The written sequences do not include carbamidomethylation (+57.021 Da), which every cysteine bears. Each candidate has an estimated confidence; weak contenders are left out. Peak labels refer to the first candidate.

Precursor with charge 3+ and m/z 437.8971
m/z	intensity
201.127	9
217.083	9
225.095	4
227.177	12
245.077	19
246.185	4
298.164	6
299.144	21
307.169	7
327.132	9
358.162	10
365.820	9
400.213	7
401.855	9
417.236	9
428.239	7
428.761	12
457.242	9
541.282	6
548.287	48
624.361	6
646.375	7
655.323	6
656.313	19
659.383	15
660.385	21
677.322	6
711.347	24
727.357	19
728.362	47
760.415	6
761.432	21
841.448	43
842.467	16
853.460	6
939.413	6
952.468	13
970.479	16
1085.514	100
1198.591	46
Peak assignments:
| m/z | ion |
|---|---|
| 307.169 | y5++ |
| 728.362 | y6 +D |
| 841.448 | y7 +I |
| 970.479 | y8 +E |
| 1085.514 | y9 +D |
| 1198.591 | y10 +L |
| 227.177 | b2 +IL |
| 298.164 | y5-H2O++ |
| 952.468 | y8-H2O |
| 217.083 | int. DE-CO |
| 245.077 | int. DE |
| 358.162 | int. LDE |
Putative IDs:
* ILDEIDEHSIK (99%)
Formula: C57H94N14O21
Theoretical neutral mass: 1310.6718 Da
Mass error: -1.8 ppm
Share of listed intensity explained: 49%
Observed mass: 1310.669 Da
Order taken from the database: E7-K11

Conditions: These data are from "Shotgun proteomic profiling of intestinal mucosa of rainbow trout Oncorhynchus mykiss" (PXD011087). The sample material stems from Oncorhynchus mykiss. The sample: material: posterior intestinal mucosa; treatment: mock exposure (sterile tryptic soya broth); time: 3 days post exposure; extract: FASP tryptic digest. The proteins were cleaved with trypsin. MS/MS acquired on TripleTOF 5600.